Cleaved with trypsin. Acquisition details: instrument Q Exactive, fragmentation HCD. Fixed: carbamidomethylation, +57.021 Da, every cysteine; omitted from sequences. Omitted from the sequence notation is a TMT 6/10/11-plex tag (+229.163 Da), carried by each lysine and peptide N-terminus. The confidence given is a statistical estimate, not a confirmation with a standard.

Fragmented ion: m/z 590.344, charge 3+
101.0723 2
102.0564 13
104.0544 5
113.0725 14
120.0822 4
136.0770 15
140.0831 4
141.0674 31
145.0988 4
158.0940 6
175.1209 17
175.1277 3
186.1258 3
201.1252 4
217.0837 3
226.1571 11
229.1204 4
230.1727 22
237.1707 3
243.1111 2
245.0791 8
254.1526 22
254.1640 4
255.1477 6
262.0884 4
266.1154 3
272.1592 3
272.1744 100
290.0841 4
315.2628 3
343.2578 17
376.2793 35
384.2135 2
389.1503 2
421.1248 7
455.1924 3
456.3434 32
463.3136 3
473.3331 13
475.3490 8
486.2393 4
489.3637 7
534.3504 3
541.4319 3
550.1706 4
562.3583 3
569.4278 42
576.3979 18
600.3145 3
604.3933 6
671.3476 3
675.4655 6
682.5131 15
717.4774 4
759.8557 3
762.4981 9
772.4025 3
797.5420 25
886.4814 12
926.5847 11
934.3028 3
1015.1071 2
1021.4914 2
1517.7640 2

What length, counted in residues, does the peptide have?
A total of 14 residues.

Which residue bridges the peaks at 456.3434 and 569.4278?
Delta = 113.0844; match: leucine or isoleucine (L/I) (residue mass 113.0841).

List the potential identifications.
ILIIDEATANVDPR
Certainty: secure, 99%
Other contenders: n/a

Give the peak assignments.
* 102.0564 = imm E
* 158.0940 = y1-17
* 175.1209 = y1
* 201.1252 = int(ID-28)
* 217.0837 = int(DE-28)
* 229.1204 = int(ID)
* 230.1727 = cleaved tag
* 245.0791 = int(DE)
* 254.1640 = y2-18
* 255.1477 = y2-17
* 272.1744 = y2
* 315.2628 = a1
* 343.2578 = b1
* 456.3434 = b2
* 541.4319 = a3
* 569.4278 = b3
* 600.3145 = y5
* 671.3476 = y6
* 682.5131 = b4
* 772.4025 = y7
* 797.5420 = b5
* 926.5847 = b6

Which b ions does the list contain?
b1, b2, b3, b4, b5 and b6.

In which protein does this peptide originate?
ATP-binding cassette sub-family C member 4 (Abcc4, E9Q236, Mus musculus), residues 1197 to 1210.

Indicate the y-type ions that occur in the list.
y1, y2, y5, y6 and y7.